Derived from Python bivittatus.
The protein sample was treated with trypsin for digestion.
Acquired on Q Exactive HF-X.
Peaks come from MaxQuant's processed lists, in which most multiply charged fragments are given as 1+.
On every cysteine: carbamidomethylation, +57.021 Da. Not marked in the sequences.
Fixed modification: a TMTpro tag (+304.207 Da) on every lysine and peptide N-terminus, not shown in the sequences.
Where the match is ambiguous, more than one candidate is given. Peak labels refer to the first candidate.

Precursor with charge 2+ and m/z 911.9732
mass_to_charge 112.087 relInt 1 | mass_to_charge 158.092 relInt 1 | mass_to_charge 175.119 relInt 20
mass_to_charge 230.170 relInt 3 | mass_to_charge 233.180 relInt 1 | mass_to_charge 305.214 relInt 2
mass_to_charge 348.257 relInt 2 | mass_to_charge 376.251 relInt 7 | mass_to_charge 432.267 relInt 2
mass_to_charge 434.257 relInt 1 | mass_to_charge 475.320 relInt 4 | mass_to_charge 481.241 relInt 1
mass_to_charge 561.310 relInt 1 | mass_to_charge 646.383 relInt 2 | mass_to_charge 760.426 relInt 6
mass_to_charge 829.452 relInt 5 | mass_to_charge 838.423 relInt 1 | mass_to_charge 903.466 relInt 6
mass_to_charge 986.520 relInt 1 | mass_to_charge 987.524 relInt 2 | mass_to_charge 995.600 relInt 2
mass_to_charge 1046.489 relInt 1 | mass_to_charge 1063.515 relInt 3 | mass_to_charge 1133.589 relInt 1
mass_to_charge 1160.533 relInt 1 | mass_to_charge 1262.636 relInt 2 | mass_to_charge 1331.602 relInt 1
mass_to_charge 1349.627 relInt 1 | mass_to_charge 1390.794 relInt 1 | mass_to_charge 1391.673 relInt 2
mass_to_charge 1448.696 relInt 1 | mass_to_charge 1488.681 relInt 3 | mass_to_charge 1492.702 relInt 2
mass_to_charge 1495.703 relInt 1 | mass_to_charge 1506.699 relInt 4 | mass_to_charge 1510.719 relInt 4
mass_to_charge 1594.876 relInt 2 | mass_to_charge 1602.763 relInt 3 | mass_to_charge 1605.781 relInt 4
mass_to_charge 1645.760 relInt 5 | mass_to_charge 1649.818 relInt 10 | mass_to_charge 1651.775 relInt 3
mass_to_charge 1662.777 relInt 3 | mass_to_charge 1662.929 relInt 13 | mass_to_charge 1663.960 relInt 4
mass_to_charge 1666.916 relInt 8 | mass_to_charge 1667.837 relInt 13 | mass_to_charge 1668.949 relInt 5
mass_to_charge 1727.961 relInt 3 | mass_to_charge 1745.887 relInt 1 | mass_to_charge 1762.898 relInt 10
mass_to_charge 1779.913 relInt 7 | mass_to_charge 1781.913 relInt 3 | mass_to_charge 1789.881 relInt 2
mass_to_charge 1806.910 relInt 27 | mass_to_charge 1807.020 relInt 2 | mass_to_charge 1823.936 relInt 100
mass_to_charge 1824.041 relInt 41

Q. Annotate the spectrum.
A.
ion	m/z
y1	175.119
y3	432.267
y4	561.310
y8	1063.515
b1	376.251
b2	475.320
b4	646.383
b5	760.426
b7	986.520
b8	1133.589
b9	1262.636
b10	1391.673
y1-NH3	158.092
y8-NH3	1046.489
y9-NH3	1160.533
y11-NH3	1331.602
a1	348.257
p-NH3++	903.466
imm R-NH3	112.087
tag ion	305.214

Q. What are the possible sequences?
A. AVGNNPEFEETRR
Estimated confidence: firm, 99%
Next best: none

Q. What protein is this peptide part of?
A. LIM domain-containing protein 1 (LIMD1, A0A9F2NB49), residues 34 to 46.

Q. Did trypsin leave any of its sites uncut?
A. 1 skipped, after R12.

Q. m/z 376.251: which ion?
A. The signal at m/z 376.251 is annotated b1: the first residue (A), charge 1+.

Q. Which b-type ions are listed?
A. b1, b2, b4, b5, b7, b8, b9 and b10.